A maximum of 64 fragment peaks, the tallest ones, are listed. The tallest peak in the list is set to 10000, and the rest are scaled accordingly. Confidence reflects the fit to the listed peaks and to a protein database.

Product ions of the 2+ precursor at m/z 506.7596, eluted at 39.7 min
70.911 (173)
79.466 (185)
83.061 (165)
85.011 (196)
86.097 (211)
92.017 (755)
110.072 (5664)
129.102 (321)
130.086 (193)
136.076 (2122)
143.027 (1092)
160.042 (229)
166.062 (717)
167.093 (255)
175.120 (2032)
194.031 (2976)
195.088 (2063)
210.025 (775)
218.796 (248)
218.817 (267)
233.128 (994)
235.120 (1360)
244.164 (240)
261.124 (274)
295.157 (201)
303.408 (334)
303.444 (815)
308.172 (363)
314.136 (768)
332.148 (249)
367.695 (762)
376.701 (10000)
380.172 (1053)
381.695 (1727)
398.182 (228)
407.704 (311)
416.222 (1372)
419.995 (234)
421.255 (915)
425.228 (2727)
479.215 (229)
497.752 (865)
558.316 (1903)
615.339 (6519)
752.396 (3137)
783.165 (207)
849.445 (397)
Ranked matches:
1. YPHGHFVR, near certain
PTMs: none; Formula: C48H65N15O10; Mass error: +0.8 ppm; Explained intensity: 74%; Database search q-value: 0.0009; From protein: Exosome complex exonuclease RRP44 (Dvir\GJ23805, B4LXN5); Measured neutral mass: 1011.505 Da; Residues the ladder does not order: F6-V7
Annotated peaks:
  110.072 imm. H
  136.076 imm. Y
  167.093 HG-CO internal
  175.120 y1+
  195.088 HG internal
  233.128 a2+
  235.120 PH internal
  261.124 b2+
  308.172 y5++
  332.148 HGH internal
  376.701 y6++
  380.172 b3-H2O+
  398.182 b3+
  421.255 y3+
  425.228 y7++
  479.215 HGHF internal
  497.752 precursor-H2O++
  558.316 y4+
  615.339 y5+
  752.396 y6+
  849.445 y7+

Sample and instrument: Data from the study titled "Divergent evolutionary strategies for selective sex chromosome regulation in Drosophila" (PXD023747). This sample is of Drosophila virilis origin. Recorded for this sample: treatment: FLAG-only control pull-down; extract: anti-FLAG affinity purification, on-bead tryptic digest. The protein sample was treated with trypsin for digestion. Acquired on Q Exactive HF with HCD.